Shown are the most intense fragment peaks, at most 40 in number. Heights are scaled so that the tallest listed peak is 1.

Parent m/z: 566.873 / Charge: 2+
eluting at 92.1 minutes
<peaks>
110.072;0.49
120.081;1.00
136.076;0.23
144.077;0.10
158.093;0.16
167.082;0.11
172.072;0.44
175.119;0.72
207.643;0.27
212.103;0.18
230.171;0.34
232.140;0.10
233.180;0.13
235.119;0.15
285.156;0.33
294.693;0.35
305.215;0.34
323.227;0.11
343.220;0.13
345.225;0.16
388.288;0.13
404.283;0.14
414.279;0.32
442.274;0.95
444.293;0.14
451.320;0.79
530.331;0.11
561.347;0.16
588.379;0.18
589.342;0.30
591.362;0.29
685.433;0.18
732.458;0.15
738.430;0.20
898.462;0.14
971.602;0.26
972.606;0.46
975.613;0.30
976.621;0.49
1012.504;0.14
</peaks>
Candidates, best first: {"[+304.2071]-VSLQLLR": "less likely, 30%", "[+304.2071]-VNITIIR": "less likely, 15%", "[+304.2071]-VLQSLLR": "less likely, 5%", "[+304.2071]-VVQTLLR": "less likely, 5%"}
Another sequence also explains some of the peaks.
Peaks accounted for (first sequence):
158.093: y1-NH3
175.119: y1
305.215: tag ion
404.283: b1
732.458: b4
Likely interfering peptide: [+304.2071]-HFPNC[+57.0215]FFVLGR [z=3] - y2 232.140, y3 345.225, y4 444.293, b2 589.342, y5 591.362, y6 738.430, y7 898.462, y8 1012.504

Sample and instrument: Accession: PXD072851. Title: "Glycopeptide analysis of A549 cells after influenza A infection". Sample conditions: organism: Homo sapiens; influenza A virus; strain: A549; material: cells; fraction: F14. Peptides were generated by digestion with trypsin. Peptide fragmentation: HCD.